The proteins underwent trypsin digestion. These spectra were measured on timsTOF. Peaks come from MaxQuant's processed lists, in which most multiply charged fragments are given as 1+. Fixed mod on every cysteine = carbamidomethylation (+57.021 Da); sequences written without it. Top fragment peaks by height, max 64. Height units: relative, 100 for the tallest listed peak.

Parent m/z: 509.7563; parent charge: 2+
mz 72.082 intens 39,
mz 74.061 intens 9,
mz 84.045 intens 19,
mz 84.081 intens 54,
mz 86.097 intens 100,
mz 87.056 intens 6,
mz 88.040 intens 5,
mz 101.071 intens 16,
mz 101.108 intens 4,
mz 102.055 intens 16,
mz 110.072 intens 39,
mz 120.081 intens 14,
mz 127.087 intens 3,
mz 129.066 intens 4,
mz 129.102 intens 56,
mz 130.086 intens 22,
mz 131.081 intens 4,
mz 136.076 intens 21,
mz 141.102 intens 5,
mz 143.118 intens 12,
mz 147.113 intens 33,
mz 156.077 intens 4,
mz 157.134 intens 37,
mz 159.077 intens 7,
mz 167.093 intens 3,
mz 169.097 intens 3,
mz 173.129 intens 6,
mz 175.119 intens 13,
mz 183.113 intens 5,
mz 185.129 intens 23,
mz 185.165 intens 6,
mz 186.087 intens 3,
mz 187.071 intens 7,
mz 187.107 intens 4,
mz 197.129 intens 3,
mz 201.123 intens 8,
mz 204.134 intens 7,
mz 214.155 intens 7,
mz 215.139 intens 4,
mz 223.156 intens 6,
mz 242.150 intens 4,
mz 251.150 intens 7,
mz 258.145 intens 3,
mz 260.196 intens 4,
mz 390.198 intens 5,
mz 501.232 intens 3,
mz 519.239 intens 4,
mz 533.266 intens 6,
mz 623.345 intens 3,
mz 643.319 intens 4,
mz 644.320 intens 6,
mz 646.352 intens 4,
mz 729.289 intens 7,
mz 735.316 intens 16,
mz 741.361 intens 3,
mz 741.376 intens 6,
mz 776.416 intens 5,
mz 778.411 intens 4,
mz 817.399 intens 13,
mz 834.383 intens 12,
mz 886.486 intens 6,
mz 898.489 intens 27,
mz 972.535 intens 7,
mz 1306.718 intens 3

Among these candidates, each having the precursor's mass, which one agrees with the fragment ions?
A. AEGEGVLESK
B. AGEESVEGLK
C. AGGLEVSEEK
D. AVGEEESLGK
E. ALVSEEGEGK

It is E, ALVSEEGEGK. Series b and y, matched ions: 1 for A, 3 for B, 3 for C, 2 for D and 7 for E.

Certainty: 0.99
Explained peaks:
- y1 +K, 147.11
- y2 +G, 204.13
- y4 +GE, 390.20
- y5 +E, 519.24
- y7 +SE, 735.32
- y8 +V, 834.38
- b2 +AL, 185.13
- y1-H2O, 129.10
- y1-NH3, 130.09
- y2-NH3, 187.11
- y5-H2O, 501.23
- a2, 157.13
- immonium V, 72.08
- immonium E-H2O, 84.05
- immonium K-NH3, 84.08
- immonium L/I, 86.10
- immonium K, 101.11
- immonium E, 102.06